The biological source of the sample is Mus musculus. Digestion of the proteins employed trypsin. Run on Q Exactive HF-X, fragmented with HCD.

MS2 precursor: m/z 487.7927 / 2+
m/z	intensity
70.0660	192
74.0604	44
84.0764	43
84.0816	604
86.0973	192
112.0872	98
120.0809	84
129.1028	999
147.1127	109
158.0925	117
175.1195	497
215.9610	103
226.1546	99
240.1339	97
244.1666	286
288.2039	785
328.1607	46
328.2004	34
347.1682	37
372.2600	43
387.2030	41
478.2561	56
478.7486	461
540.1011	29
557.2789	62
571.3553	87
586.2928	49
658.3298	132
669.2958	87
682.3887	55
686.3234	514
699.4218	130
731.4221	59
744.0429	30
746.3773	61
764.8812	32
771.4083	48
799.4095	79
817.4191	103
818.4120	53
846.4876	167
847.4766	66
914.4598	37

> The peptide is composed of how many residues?
It has 8 residues.

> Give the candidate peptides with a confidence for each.
KFQAQKPK [confident, 99%]

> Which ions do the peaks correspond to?
y1-H2O 129.1028 | imm(K-NH3) 84.0816 | y2 244.1666 | imm(P) 70.0660 | y7 846.4876 | y6 699.4218 | y1 147.1127 | y2-H2O 226.1546 | y5 571.3553 | imm(F) 120.0809 | b6 731.4221 | y6-NH3 682.3887 | b5-NH3 586.2928 | y3 372.2600 | b3-NH3 387.2030